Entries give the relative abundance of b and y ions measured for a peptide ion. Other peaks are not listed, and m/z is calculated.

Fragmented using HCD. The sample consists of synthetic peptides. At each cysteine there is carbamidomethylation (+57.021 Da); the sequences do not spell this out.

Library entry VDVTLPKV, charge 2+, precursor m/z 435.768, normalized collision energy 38
118.086 5 "y1"
215.103 33 "b2"
246.181 100 "y2"
314.171 1 "b3"
343.234 94 "y3"
415.219 2 "b4"
456.318 9 "y4"
557.366 7 "y5"
656.434 3 "y6"
771.461 4 "y7"

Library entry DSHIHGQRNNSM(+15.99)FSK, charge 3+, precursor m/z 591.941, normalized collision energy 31
147.113 10 "y1"
234.145 11 "y2"
340.125 52 "b3"
381.213 8 "y3"
453.209 19 "b4"
500.237 1 "y8(2+)"
528.249 2 "y4"
580.271 7 "b10(2+)"
590.268 7 "b5"
592.777 100 "y10(2+)"
615.281 5 "y5"
623.787 5 "b11(2+)"
661.307 63 "y11(2+)"
697.305 15 "b12(2+)"
717.849 27 "y12(2+)"
770.839 8 "b13(2+)"
814.355 5 "b14(2+)"

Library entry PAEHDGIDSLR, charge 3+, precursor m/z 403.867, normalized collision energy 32
169.097 6 "b2"
175.119 22 "y1"
188.121 1 "y3(2+)"
218.103 23 "b4(2+)"
245.635 1 "y4(2+)"
275.616 33 "b5(2+)"
288.203 8 "y2"
298.140 7 "b3"
302.177 1 "y5(2+)"
304.127 36 "b6(2+)"
360.669 1 "b7(2+)"
375.235 50 "y3"
418.183 5 "b8(2+)"
435.199 7 "b4"
456.730 43 "y8(2+)"
490.262 100 "y4"
521.252 5 "y9(2+)"
550.226 4 "b5"
556.770 27 "y10(2+)"
603.346 11 "y5"
607.247 21 "b6"
660.367 37 "y6"
720.331 2 "b7"
775.394 26 "y7"
835.358 1 "b8"
912.453 5 "y8"

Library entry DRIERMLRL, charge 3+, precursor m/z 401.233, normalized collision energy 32
132.102 25 "y1"
272.135 28 "b2"
288.203 41 "y2"
335.685 30 "b5(2+)"
344.718 15 "y5(2+)"
385.219 18 "b3"
401.287 100 "y3"
409.239 74 "y6(2+)"
465.781 50 "y7(2+)"
514.262 23 "b4"
532.328 28 "y4"